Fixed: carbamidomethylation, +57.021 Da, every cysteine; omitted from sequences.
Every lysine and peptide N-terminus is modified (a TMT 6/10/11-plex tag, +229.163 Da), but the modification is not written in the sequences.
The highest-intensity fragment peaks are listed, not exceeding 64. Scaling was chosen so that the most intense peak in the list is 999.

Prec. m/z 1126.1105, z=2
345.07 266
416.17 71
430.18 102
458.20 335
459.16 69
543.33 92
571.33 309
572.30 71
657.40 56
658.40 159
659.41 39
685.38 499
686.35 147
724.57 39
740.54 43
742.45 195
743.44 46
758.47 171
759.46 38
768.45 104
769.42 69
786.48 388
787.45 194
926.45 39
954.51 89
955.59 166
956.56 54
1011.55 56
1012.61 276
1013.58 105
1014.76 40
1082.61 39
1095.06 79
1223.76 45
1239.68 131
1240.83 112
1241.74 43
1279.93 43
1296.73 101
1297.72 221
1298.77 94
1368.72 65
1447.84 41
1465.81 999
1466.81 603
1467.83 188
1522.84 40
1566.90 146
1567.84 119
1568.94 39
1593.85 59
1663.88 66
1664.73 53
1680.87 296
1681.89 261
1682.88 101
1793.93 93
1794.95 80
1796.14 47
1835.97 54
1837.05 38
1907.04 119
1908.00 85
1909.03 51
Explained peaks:
mz,ion
416.17,y4
658.40,y6
787.45,y7
955.59,y9
1012.61,y10
1297.72,y13
1368.72,y14
1465.81,y15
1566.90,y16
1680.87,y17
1793.93,y18
458.20,b2
571.33,b3
685.38,b4
786.48,b5
954.51,b7
1011.55,b8
1239.68,b10
1296.73,b11
1593.85,b14
1835.97,b16
1223.76,y12-NH3
724.57,y15-H2O++
1663.88,y17-NH3
768.45,b5-H2O
430.18,a2
543.33,a3
657.40,a4
758.47,a5
926.45,a7
345.07,b1 or y3
1907.04,y19 or b17
459.16,b2 M+1
572.30,b3 M+1
659.41,y6 M+1
686.35,b4 M+1
956.56,y9 M+1
1013.58,y10 M+1
1240.83,b10 M+1
1298.77,y13 M+1
1466.81,y15 M+1
1567.84,y16 M+1
1664.73,y17-NH3 M+1
1681.89,y17 M+1
1794.95,y18 M+1
1837.05,b16 M+1
Top candidate: DLINTPAGDLGPAELEAVAR, 99%
Calculated monoisotopic mass: 2250.2059 Da
Precursor error: +0.3 ppm
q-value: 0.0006
From protein: Cytosol aminopeptidase domain-containing protein (PCAL00307_LOCUS6761, A0A7S3ZRK0)
Precursor neutral mass: 2250.206 Da
Order taken from the database: D1-L2, D9-L10, P12-A13, L15-E16, A17-R20

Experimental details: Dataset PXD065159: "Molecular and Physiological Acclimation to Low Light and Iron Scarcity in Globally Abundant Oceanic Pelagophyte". The sample is from Pelagomonas calceolata. The digestion used trypsin. Acquisition: CID on LTQ Orbitrap Velos. Low-resolution MS/MS; allow 0.5 m/z on fragment masses.